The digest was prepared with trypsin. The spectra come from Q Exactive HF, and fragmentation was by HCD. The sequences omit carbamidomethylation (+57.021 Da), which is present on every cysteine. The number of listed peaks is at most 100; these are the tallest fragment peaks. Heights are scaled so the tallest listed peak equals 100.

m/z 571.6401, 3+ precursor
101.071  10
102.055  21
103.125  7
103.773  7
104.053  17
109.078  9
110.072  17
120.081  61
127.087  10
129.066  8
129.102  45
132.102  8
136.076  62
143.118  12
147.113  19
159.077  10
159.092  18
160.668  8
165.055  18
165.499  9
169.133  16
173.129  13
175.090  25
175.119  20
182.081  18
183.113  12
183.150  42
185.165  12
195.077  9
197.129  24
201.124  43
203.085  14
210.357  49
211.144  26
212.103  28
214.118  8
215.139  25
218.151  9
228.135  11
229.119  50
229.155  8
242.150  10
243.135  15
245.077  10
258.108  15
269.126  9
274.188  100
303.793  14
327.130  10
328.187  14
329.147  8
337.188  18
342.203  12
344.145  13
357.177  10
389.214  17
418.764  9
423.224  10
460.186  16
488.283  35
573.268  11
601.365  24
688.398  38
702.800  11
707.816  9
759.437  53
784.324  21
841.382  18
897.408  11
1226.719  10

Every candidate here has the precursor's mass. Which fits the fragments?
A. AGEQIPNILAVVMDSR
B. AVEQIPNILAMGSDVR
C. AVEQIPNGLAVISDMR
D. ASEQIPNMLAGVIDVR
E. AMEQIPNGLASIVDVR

E fits best. The b and y ions that match come to 3 for A, 3 for B, 1 for C, 5 for D and 11 for E.

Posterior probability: 99%
Fragment assignments:
| m/z | ion |
|---|---|
| 101.071 | imm(Q) |
| 102.055 | imm(E) |
| 104.053 | imm(M) |
| 175.090 | a(2) |
| 175.119 | y(1) |
| 203.085 | b(2) |
| 242.150 | int GLA |
| 269.126 | int PNG |
| 274.188 | y(2) |
| 328.187 | int IVD |
| 389.214 | y(3) |
| 460.186 | b(4) |
| 488.283 | y(4) |
| 573.268 | b(5) |
| 601.365 | y(5) |
| 688.398 | y(6) |
| 759.437 | y(7) |
| 841.382 | b(8) |